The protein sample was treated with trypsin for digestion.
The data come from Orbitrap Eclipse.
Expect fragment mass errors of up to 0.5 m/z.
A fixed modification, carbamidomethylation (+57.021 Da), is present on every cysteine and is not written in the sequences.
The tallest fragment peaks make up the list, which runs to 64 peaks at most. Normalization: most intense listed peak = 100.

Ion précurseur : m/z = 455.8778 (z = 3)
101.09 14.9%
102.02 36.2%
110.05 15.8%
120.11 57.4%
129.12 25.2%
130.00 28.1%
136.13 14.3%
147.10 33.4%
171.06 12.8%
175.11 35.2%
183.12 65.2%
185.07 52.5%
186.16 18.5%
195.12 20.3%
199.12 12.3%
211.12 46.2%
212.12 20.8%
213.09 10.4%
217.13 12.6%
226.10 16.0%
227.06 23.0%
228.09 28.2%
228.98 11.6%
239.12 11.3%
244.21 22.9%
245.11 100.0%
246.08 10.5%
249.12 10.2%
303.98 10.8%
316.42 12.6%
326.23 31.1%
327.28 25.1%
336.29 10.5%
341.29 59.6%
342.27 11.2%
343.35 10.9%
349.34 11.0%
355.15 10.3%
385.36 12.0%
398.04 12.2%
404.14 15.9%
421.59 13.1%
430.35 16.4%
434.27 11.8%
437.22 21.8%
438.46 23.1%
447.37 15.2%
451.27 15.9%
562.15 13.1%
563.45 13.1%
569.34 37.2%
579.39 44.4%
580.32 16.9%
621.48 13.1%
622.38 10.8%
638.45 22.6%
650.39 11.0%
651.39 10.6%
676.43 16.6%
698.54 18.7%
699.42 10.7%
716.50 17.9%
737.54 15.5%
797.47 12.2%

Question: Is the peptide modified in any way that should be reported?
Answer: No, nothing to report.

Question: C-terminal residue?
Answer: R, that is, arginine.

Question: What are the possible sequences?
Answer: THSENFAQFER
P(correct): 99%

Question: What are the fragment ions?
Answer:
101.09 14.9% n/a
102.02 36.2% n/a
110.05 15.8% immonium H
120.11 57.4% immonium F
129.12 25.2% n/a
130.00 28.1% n/a
136.13 14.3% n/a
147.10 33.4% n/a
171.06 12.8% n/a
175.11 35.2% y1
183.12 65.2% n/a
185.07 52.5% n/a
186.16 18.5% n/a
195.12 20.3% n/a
199.12 12.3% n/a
211.12 46.2% a2
212.12 20.8% n/a
213.09 10.4% n/a
217.13 12.6% n/a
226.10 16.0% n/a
227.06 23.0% n/a
228.09 28.2% n/a
228.98 11.6% n/a
239.12 11.3% b2
244.21 22.9% n/a
245.11 100.0% n/a
246.08 10.5% n/a
249.12 10.2% n/a
303.98 10.8% n/a
316.42 12.6% n/a
326.23 31.1% b3
327.28 25.1% n/a
336.29 10.5% n/a
341.29 59.6% n/a
342.27 11.2% n/a
343.35 10.9% n/a
349.34 11.0% n/a
355.15 10.3% n/a
385.36 12.0% n/a
398.04 12.2% n/a
404.14 15.9% n/a
421.59 13.1% n/a
430.35 16.4% n/a
434.27 11.8% y3-17
437.22 21.8% b4-18
438.46 23.1% n/a
447.37 15.2% n/a
451.27 15.9% y3
562.15 13.1% n/a
563.45 13.1% n/a
569.34 37.2% b5
579.39 44.4% y4
580.32 16.9% y4 isotope
621.48 13.1% n/a
622.38 10.8% n/a
638.45 22.6% n/a
650.39 11.0% y5
651.39 10.6% n/a
676.43 16.6% n/a
698.54 18.7% n/a
699.42 10.7% n/a
716.50 17.9% b6
737.54 15.5% n/a
797.47 12.2% y6